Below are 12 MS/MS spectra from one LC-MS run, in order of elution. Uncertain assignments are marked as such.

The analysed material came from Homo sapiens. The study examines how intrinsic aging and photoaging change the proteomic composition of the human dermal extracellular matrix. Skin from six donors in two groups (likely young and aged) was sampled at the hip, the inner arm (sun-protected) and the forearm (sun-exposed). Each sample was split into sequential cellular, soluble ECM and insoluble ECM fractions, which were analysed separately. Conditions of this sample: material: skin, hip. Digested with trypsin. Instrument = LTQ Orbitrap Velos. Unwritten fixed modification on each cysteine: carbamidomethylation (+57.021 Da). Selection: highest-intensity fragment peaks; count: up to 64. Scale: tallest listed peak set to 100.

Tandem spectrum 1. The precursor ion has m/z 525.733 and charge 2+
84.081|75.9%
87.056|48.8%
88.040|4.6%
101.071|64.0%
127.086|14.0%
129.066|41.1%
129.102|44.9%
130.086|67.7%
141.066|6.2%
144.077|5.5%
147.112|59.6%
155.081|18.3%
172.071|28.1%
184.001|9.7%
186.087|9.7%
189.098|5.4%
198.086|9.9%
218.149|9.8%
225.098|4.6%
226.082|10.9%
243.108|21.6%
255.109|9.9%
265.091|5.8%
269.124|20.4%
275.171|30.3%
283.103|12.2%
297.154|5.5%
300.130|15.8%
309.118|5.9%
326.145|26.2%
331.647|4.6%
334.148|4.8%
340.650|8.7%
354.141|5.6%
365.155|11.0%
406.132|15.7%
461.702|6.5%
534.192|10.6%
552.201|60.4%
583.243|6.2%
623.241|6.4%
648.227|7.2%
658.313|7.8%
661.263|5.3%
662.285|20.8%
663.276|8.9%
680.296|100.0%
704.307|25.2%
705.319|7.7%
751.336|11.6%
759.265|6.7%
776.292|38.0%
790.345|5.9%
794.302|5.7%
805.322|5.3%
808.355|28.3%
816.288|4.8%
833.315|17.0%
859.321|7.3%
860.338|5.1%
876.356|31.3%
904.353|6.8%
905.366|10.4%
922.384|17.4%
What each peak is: imm(K-NH3) = 84.081; imm(N) = 87.056; a2 = 101.071; internal PG-CO = 127.086; b2 = 129.066; y1-H2O = 129.102; y1-NH3 = 130.086; internal NG-CO = 144.077; y1 = 147.112; internal PG = 155.081; internal NG = 172.071; internal AN = 186.087; y2 = 218.149; b3-H2O = 225.098; b3-NH3 = 226.082; b3 = 243.108; internal PGN = 269.124; y3 = 275.171; b4-NH3 = 283.103; b4 = 300.130; y7-H2O 2+ = 331.647; y7 2+ = 340.650; b5-NH3 = 354.141; internal PGND[+21.9819] = 406.132; y10 2+ = 461.702; internal PGND[+21.9819]GA = 534.192; y6 = 583.243; y7-H2O = 662.285; y7-NH3 = 663.276; y7 = 680.296; y8 = 751.336; b9-NH3 = 759.265; b9 = 776.292; y9-H2O = 790.345; a10 = 805.322; y9 = 808.355; b10-NH3 = 816.288; b10 = 833.315; a11 = 876.356; b11 = 904.353; y10-NH3 = 905.366
Best hit: GANGAPGNDGAK plus a sodium ion in place of a proton (+21.982 Da), site not determined
Confidence: fairly confident
Close rivals: -
Protein: Collagen alpha-1(I) chain (COL1A1, P02452)

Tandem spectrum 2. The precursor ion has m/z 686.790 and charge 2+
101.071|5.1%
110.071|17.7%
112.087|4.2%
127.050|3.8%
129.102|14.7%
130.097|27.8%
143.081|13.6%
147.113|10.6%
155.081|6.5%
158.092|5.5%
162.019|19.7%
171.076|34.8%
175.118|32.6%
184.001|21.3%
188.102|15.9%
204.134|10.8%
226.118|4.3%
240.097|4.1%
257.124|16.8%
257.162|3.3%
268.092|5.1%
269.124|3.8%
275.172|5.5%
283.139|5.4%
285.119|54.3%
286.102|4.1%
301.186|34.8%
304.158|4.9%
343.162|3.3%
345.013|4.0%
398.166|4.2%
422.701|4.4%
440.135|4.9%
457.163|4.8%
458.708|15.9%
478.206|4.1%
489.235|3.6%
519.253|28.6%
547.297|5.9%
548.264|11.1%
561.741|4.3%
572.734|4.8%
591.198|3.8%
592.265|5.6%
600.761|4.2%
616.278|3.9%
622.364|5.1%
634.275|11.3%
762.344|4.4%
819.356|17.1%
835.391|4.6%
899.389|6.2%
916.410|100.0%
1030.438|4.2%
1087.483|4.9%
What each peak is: imm(Q) = 101.071; imm(R-NH3) = 112.087; y1-NH3 = 158.092; y1 = 175.118; b3-H2O = 268.092; internal GNP = 269.124; internal PGQ = 283.139; internal P[+15.9949]GN = 285.119; b3 = 286.102; y2 = 304.158; internal PGQD = 398.166; b5-NH3 = 440.135; b5 = 457.163; y8 2+ = 458.708; y4 = 519.253; y11 2+ = 600.761; y5-H2O = 616.278; y5 = 634.275; y6 = 762.344; y7 = 819.356; y8-NH3 = 899.389; y8 = 916.410; y9 = 1030.438; y10 = 1087.483
Best hit: GDP[+15.9949]GNPGQDSQER
Confidence: fairly confident
Close rivals: -
PTMs: oxidation on P3; Share of listed intensity explained: 51%; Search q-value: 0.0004; Protein: Collagen alpha-3(VI) chain (COL6A3, P12111)

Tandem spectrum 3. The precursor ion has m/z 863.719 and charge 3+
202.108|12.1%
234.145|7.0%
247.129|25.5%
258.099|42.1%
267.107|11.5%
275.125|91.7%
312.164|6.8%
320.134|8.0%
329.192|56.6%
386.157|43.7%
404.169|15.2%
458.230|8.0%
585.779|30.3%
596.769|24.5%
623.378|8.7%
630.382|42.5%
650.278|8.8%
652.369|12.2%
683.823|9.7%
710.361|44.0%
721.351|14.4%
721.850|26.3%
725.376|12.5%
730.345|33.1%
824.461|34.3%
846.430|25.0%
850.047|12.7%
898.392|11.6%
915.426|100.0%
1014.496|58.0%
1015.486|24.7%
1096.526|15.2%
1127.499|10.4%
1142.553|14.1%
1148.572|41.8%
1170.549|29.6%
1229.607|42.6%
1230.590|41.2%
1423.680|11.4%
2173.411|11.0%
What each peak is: a2 = 247.129; internal HE = 267.107; b2 = 275.125; y3-NH3 = 312.164; y3 = 329.192; b3-H2O = 386.157; b3 = 404.169; y4 = 458.230; y13 2+ = 683.823; y7 = 730.345; y9-NH3 = 898.392; y9 = 915.426; y10 = 1014.496; y11 = 1142.553; y14 = 1423.680
Best hit: HHEASSRADSSGHSQVGQGQSEGPR selected as M+1
Confidence: leaning
Close rivals: HHEASSRADSSGHSQ[+0.9840]VGQGQSEGPR [doubtful]
A deamidated peptide is hard to tell from a heavier isotope of the unmodified one.
Protein: Filaggrin (FLG, P20930)

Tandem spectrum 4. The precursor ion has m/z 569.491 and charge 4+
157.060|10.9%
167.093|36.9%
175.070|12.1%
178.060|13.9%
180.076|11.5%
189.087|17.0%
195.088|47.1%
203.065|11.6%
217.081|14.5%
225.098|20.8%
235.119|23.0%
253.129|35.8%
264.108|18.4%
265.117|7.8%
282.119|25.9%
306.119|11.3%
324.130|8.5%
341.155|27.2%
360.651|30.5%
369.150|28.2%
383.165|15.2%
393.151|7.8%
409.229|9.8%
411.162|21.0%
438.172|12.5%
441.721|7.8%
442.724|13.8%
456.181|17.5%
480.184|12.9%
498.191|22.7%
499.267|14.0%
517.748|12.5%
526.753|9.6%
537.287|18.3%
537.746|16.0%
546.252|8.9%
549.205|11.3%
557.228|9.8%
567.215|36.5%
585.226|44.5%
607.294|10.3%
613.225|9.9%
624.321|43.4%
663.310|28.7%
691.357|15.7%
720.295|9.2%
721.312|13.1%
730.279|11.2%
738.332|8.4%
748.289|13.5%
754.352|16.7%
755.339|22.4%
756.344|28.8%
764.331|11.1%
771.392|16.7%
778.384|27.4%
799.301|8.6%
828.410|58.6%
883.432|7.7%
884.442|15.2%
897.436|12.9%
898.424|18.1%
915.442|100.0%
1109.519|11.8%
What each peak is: b2-H2O = 157.060; internal GH-CO = 167.093; b2 = 175.070; internal SE-CO = 189.087; internal GH = 195.088; internal SD = 203.065; internal SE = 217.081; internal HS = 225.098; y2-H2O = 235.119; y2 = 253.129; internal SGH-H2O = 264.108; internal SGH = 282.119; internal EGH-H2O = 306.119; internal EGH = 324.130; a4 = 341.155; b4 = 369.150; y3 = 409.229; internal GHSE = 411.162; b5-H2O = 438.172; b5 = 456.181; y9-H2O 2+ = 517.748; y9 2+ = 526.753; y4 = 537.287; y10-H2O 2+ = 546.252; a6 = 557.228; b6-H2O = 567.215; b6 = 585.226; y5-NH3 = 607.294; y5 = 624.321; y12 2+ = 663.310; a7 = 720.295; b7-H2O = 730.279; b7 = 748.289; y14 2+ = 764.331; y6 = 771.392; y7 = 828.410; y8-H2O = 897.436; y8-NH3 = 898.424; y8 = 915.442; y10 = 1109.519
Best hit: SSGHSEYSDSEGHSGFSQRPH
Confidence: confident
Close rivals: -
PTMs: none; Share of listed intensity explained: 71%; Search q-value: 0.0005; Protein: Filaggrin-2 (FLG2, Q5D862)

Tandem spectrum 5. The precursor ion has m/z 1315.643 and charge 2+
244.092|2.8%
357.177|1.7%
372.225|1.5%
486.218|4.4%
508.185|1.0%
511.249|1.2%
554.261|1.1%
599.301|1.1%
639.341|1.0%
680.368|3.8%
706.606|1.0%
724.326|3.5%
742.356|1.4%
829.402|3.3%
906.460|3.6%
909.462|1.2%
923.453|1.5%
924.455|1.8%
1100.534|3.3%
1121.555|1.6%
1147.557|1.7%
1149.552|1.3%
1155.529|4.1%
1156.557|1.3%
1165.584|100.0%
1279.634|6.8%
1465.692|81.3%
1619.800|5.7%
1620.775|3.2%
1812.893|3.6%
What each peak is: none
Best hit: none found

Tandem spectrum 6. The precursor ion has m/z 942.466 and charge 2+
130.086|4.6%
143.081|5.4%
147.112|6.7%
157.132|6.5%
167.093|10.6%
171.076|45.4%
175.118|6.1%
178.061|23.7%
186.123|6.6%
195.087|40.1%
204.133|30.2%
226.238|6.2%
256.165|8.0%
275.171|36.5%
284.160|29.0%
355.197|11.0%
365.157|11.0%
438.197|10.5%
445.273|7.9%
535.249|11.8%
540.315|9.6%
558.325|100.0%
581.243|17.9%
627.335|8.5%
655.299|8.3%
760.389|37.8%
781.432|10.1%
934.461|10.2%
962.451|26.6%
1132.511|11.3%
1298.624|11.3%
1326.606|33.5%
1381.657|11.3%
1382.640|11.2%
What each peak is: y1-NH3 = 130.086; internal P[+15.9949]G-CO = 143.081; y1 = 147.112; a2 = 167.093; internal P[+15.9949]G = 171.076; y2-H2O = 186.123; b2 = 195.087; y2 = 204.133; y3 = 275.171; internal GLP[+15.9949] = 284.160; internal P[+15.9949]GLA = 355.197; b4 = 365.157; internal P[+15.9949]GPP[+15.9949]G = 438.197; y5 = 445.273; internal P[+15.9949]GPP[+15.9949]GP = 535.249; y6 = 558.325; b14-NH3 2+ = 655.299; y16 2+ = 760.389; b14 = 1326.606
Best hit: GHP[+15.9949]GPP[+15.9949]GPP[+15.9949]GEQGLP[+15.9949]GLAGK
Confidence: doubtful
Close rivals: -

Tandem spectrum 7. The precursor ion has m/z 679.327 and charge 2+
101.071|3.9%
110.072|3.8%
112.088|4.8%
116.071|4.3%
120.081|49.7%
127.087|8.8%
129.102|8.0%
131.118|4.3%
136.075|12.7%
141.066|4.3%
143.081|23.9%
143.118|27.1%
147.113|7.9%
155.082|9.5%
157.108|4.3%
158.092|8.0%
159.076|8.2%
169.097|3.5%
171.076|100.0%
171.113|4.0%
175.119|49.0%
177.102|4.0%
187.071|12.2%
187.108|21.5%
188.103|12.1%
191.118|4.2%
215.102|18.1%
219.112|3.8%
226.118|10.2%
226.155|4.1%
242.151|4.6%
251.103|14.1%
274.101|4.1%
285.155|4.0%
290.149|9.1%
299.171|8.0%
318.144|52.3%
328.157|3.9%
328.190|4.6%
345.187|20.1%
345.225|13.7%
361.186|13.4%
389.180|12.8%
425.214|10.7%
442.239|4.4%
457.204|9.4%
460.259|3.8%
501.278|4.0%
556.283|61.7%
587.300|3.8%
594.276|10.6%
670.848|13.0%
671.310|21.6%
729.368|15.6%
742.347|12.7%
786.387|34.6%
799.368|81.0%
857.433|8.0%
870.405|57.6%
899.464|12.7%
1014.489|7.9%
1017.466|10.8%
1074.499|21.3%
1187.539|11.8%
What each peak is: imm(R-NH3) = 112.088; imm(F) = 120.081; internal GP-CO = 127.087; internal P[+15.9949]G-CO = 143.081; a2 = 143.118; internal GP = 155.082; y1-H2O = 157.108; y1-NH3 = 158.092; internal AD-CO = 159.076; internal P[+15.9949]G = 171.076; b2 = 171.113; y1 = 175.119; internal AD = 187.071; internal FA-CO = 191.118; internal FA = 219.112; internal P[+15.9949]GF = 318.144; internal P[+15.9949]GFA = 389.180; y4-NH3 = 425.214; y4 = 442.239; y6 = 556.283; y13 2+ = 594.276; y7 = 671.310; y8 = 742.347; y9 = 799.368; y10 = 870.405; y11 = 1017.466; y12 = 1074.499; y13 = 1187.539
Best hit: GIP[+15.9949]GFAGADGGP[+15.9949]GPR
Confidence: tentative
Close rivals: GIP[+15.9949]GFAGADGGPGP[+15.9949]R [doubtful]
Positional isomers that this scan does not fully resolve.

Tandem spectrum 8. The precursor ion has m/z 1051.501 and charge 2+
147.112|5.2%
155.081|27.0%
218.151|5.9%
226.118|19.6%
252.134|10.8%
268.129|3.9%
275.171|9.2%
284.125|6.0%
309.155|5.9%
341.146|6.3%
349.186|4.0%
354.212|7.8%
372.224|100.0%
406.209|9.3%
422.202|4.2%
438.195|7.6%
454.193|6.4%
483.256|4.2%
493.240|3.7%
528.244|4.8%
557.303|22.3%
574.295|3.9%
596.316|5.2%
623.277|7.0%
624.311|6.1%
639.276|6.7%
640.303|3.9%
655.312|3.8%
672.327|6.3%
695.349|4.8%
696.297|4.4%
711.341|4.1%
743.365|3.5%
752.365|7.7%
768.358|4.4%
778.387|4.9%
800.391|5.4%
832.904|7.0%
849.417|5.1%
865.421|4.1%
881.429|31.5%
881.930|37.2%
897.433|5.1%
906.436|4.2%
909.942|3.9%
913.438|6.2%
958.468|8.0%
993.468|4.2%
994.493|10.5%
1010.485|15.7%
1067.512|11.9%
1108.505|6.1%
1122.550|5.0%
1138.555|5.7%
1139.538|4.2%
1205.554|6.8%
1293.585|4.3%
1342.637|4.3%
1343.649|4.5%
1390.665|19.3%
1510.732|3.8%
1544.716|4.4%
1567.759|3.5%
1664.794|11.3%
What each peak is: y1 = 147.112; internal PG = 155.081; y2 = 218.151; internal QP = 226.118; internal PGP = 252.134; internal GPP[+15.9949] = 268.129; y3 = 275.171; b3 = 284.125; internal GPPG = 309.155; b4 = 341.146; internal PGPP = 349.186; y4-H2O = 354.212; y4 = 372.224; internal PGPPG = 406.209; b5 = 438.195; internal PP[+15.9949]GAD = 454.193; y5-NH3 = 483.256; y6 = 557.303; y7-NH3 = 655.312; y7 = 672.327; y8 = 743.365; y9 = 800.391; y19 2+ = 832.904; y20 2+ = 881.429; y20 2+ isotope = 881.930; y21 2+ = 909.942; y10 = 913.438; y22 2+ = 958.468; y11-NH3 = 993.468; y11 = 1010.485; y12 = 1067.512; y13 = 1138.555; y15 = 1342.637; y15 isotope = 1343.649; y17 = 1510.732; y18 = 1567.759; y19 = 1664.794
Best hit: GEPGPPGPAGFAGPP[+15.9949]GADGQPGAK
Confidence: leaning
Close rivals: -

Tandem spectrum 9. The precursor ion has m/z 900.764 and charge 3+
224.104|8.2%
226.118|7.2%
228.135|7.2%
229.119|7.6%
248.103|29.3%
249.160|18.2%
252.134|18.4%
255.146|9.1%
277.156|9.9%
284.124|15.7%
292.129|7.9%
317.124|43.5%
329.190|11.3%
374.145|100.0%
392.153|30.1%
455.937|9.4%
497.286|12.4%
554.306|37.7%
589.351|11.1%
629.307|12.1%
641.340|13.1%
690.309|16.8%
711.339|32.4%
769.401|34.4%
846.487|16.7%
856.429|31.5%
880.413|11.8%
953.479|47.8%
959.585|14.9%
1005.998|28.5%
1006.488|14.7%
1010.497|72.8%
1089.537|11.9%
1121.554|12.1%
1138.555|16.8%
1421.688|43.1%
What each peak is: internal GPA = 226.118; b2 = 248.103; internal GPP = 252.134; y2-NH3 = 255.146; internal PGE = 284.124; internal FSG = 292.129; b3-H2O = 317.124; y3 = 329.190; b4-H2O = 374.145; b4 = 392.153; y5 = 497.286; y6 = 554.306; y7 = 641.340; b7 = 690.309; y16 2+ = 711.339; y9 = 769.401; y10 = 856.429; y20 2+ = 880.413; y11 = 953.479; y23 2+ = 1005.998; y12 = 1010.497; y25-H2O 2+ = 1089.537; y13-NH3 = 1121.554; y13 = 1138.555; y16 = 1421.688
Best hit: [+43.0058]-GFSGLQGPPGPPGSPGEQGPSGASGPAGPR
Confidence: tentative
Close rivals: -

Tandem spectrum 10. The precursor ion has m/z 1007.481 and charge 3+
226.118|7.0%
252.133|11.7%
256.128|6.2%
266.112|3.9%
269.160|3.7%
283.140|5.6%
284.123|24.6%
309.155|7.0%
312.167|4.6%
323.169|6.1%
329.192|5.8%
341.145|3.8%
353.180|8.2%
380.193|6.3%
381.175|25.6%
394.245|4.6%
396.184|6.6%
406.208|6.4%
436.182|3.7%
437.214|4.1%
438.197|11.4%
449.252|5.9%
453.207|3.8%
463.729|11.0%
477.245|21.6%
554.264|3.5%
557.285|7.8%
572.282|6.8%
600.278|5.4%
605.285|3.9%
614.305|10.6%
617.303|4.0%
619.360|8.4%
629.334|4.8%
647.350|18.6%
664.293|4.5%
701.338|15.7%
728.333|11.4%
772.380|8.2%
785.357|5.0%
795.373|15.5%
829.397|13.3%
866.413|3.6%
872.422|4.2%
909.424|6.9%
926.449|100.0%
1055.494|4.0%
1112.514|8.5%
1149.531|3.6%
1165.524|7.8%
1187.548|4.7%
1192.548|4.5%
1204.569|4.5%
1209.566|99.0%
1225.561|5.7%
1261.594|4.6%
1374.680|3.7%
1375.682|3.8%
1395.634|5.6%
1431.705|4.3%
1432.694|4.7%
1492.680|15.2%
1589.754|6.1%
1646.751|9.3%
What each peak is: internal PQ = 226.118; internal PGP = 252.133; internal PGE-H2O = 266.112; internal GPQ = 283.140; internal PGE = 284.123; internal GPPG = 309.155; y3-NH3 = 312.167; internal PPGA = 323.169; y3 = 329.192; internal GEPG = 341.145; internal QGPP = 380.193; internal PPGE = 381.175; internal PGPPG = 406.208; internal PGEPG = 438.197; internal P[+15.9949]GPQG = 453.207; y10 2+ = 463.729; internal PGPPGA = 477.245; y5 = 557.285; internal P[+15.9949]GPQGF = 600.278; y13 2+ = 605.285; y6 = 614.305; a8 = 619.360; b8-H2O = 629.334; b8 = 647.350; y7 = 701.338; y8 = 772.380; y17 2+ = 795.373; y9 = 829.397; y10-NH3 = 909.424; y10 = 926.449; y11 = 1055.494; y12 = 1112.514; y25 2+ = 1187.548; y13-NH3 = 1192.548; y13 = 1209.566; b15 = 1374.680; b15 isotope = 1375.682; y15 = 1395.634; b16 = 1431.705; y16 = 1492.680; y18 = 1646.751
Best hit: GLPGPPGAP[+15.9949]GPQGFQGPPGEPGEPGASGPMGPR
Confidence: doubtful
Close rivals: -

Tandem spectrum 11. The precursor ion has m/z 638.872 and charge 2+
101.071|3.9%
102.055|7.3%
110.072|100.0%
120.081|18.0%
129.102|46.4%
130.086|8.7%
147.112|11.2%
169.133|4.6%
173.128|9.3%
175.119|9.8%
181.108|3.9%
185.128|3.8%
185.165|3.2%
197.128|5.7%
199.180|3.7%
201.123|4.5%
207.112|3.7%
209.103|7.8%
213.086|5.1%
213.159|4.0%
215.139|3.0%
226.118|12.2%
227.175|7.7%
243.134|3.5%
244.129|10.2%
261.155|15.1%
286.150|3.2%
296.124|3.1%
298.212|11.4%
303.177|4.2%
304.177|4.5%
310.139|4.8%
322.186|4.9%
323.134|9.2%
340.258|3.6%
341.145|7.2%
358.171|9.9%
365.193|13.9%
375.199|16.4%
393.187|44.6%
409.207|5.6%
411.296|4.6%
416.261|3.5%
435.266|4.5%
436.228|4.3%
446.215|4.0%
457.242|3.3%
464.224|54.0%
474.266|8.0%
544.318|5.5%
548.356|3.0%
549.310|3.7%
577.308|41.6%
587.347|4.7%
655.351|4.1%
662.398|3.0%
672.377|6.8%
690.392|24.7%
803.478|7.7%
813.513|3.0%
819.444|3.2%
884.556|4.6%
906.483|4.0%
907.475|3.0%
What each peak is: imm(H) = 110.072; y1-H2O = 129.102; y1-NH3 = 130.086; y1 = 147.112; internal HA-CO = 181.108; internal AL = 185.128; internal LV-CO = 185.165; internal LI-CO = 199.180; internal HA = 209.103; internal LV = 213.159; internal LI = 227.175; y2-NH3 = 244.129; y2 = 261.155; internal ALI = 298.212; internal LHA = 322.186; internal LIL = 340.258; y3-NH3 = 358.171; a3 = 365.193; y3 = 375.199; b3 = 393.187; internal ALIL = 411.296; a4 = 436.228; b4-H2O = 446.215; y4-NH3 = 457.242; b4 = 464.224; y4 = 474.266; a5 = 549.310; b5 = 577.308; y5 = 587.347; a6 = 662.398; b6-H2O = 672.377; b6 = 690.392; b7 = 803.478; y7 = 813.513; y8 = 884.556
Best hit: [+27.9949]-NLHALILVNNK
Confidence: fairly confident
Close rivals: -
PTMs: formylation on the N-terminus; Share of listed intensity explained: 76%; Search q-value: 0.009; Protein: Decorin (DCN, P07585)

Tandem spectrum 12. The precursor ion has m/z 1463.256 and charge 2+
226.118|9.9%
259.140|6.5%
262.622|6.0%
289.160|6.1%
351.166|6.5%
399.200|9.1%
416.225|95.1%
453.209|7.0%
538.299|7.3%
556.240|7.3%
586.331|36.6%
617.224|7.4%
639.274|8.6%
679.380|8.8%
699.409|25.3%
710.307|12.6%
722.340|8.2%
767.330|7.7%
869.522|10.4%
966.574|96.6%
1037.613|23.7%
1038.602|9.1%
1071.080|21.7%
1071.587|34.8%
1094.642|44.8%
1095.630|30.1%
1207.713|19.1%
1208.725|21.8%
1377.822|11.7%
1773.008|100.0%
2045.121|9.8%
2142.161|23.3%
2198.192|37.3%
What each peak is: internal PQ = 226.118; y4-NH3 = 399.200; y4 = 416.225; internal P[+15.9949]GPQG = 453.209; b7 = 556.240; y6 = 586.331; b8-H2O = 639.274; y7 = 699.409; b9-H2O = 710.307; b10-H2O = 767.330; y9 = 869.522; y10 = 966.574; y11 = 1037.613; y23 2+ = 1071.080; y23 2+ isotope = 1071.587; y12 = 1094.642; y13 = 1207.713; y13 isotope = 1208.725; y15 = 1377.822; y19 = 1773.008; y24 = 2198.192
Best hit: GPSGEAGTAGPP[+15.9949]GTP[+15.9949]GPQGLLGAPGILGLPGSR
Confidence: doubtful
Close rivals: -